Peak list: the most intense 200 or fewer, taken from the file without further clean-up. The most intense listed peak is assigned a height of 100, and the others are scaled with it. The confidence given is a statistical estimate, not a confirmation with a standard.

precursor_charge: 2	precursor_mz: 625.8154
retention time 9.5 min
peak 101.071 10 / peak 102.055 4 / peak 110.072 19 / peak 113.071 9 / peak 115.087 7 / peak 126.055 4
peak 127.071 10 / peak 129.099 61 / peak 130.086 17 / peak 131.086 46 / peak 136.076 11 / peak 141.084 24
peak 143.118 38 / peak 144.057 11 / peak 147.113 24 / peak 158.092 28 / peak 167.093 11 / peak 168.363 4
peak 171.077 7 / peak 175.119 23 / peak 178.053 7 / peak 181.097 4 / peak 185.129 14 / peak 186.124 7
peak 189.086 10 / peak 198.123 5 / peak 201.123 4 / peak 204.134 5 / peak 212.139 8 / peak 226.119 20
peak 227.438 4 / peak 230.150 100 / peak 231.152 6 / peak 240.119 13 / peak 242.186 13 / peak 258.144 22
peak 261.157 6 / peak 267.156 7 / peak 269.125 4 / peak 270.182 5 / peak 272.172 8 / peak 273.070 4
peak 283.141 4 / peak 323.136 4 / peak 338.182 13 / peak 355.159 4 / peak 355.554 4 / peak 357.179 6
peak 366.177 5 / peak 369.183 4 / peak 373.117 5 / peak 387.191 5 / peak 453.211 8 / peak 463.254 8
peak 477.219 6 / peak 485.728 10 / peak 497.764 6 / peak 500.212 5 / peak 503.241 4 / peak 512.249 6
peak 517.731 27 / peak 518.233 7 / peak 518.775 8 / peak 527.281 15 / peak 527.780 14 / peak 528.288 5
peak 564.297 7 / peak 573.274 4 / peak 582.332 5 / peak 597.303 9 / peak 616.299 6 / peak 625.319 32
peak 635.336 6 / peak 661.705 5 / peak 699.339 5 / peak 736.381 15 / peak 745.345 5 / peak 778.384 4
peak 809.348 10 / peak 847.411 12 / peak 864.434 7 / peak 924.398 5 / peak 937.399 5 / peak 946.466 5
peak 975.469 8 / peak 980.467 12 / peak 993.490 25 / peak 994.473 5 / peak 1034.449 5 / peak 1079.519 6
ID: [+57.0215]-TVEQTATTTNK, probability 50%
Neutral mass: 1249.616 Da
Fragment annotation: imm. Q at 101.071, imm. E at 102.055, y1-NH3 at 130.086, y1 at 147.113, a2 at 230.150, a2 M+1 at 231.152, b2 at 258.144, y2 at 261.157, internal VEQ at 357.179, b3-H2O at 369.183, b3 at 387.191, y4 at 463.254, y5 at 564.297, b5 at 616.299, y6 at 635.336, y7 at 736.381, y8-NH3 at 847.411, y8 at 864.434, y9-H2O at 975.469, y9 at 993.490

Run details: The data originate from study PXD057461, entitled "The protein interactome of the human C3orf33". Taxon: Homo sapiens. Sample conditions: strain: U2OS; material: cells; genotype: stable expression of 3xFlag-tagged C3orf33; treatment: anti-Flag affinity purification; medium: DMEM high glucose with 10% FBS; extract: anti-Flag bead eluate (3xFlag peptide competition). The digestion used trypsin. Analysis was carried out on Q Exactive.